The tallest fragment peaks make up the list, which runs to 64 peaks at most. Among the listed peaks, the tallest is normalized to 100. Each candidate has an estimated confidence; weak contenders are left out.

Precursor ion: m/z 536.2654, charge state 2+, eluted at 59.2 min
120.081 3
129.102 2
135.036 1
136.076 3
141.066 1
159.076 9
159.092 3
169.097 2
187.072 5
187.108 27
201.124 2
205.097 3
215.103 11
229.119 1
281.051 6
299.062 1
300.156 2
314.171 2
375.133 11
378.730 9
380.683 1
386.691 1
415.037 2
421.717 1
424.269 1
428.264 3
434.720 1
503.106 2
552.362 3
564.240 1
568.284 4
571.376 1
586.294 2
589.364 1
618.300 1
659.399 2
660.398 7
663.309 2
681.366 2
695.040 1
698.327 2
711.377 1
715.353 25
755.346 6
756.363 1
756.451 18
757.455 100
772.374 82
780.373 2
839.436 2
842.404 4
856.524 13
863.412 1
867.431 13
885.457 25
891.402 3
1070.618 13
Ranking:
1. DAIGPREQW [99%]
PTMs: none; Precursor error: +1.6 ppm; Explained intensity: 40%; Cleavages seen: 5 of 8; Source protein: Protein FRG1 (FRG1, Q14331); Residues: 130-138; Protein's organism: Homo sapiens; Order taken from the database: D1-A2, R6-Q8
Labelled peaks: a2 at 159.076 | W immonium at 159.092 | b2 at 187.072 | y1 at 205.097 | b3 at 300.156 | y6++ at 386.691 | internal IGPR at 424.269 | y7-NH3++ at 434.720 | y4 at 618.300 | y5-NH3 at 698.327 | y5 at 715.353 | y6-NH3 at 755.346 | y6 at 772.374 | a8 at 839.436 | b8 at 867.431 | y7 at 885.457

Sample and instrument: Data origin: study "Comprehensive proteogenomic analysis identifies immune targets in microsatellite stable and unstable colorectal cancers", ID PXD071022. Sample from Homo sapiens. Experimental condition: material: primary tumor tissue (large intestine); clinical group: colorectal adenocarcinoma; extract: HLA class I peptides (W6/32 immunoprecipitation). Enzyme field: none; sample not digested. MS used: Orbitrap Ascend.